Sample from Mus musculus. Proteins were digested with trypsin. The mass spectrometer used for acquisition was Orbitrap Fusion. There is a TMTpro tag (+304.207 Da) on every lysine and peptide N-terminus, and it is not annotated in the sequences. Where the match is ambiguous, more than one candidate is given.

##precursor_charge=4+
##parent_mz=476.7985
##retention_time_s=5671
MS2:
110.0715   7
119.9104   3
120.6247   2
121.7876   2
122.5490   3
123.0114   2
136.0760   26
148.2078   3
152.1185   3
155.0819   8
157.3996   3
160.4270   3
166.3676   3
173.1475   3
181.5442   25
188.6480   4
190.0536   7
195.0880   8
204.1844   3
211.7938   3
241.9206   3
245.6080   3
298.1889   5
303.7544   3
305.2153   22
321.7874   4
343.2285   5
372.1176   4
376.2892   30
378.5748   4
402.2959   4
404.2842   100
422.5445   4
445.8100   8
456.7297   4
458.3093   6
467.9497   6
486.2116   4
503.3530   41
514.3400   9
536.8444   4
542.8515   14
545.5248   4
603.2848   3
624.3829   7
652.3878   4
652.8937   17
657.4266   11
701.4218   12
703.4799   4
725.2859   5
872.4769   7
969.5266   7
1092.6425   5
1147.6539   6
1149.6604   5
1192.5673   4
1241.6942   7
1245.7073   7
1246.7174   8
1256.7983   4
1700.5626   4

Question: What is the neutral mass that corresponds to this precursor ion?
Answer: It comes to 1903.165 Da, via (m/z − 1.00728) × 4.

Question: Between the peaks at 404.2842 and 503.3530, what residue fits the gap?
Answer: The gap amounts to 99.0688; the matching residue is valine (V) at residue mass 99.0684.

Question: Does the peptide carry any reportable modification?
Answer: Modifications to report: none.

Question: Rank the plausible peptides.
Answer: VVPGYGHAVLRK
Est. probability: 0.99
Alternative assignments: n/a

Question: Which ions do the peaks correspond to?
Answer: b1 at 404.2842; b2 at 503.3530; a1 at 376.2892; immonium Y at 136.0760; intact tag at 305.2153; y9^2 at 652.8937; y7^2 at 542.8515; y10^2 at 701.4218; b4 at 657.4266; y6^2 at 514.3400; y5^2 at 445.8100; PG internal at 155.0819; GH internal at 195.0880; y8^2 at 624.3829; immonium H at 110.0715; y10^3 at 467.9497; y6^3 at 343.2285; y3-NH3 at 703.4799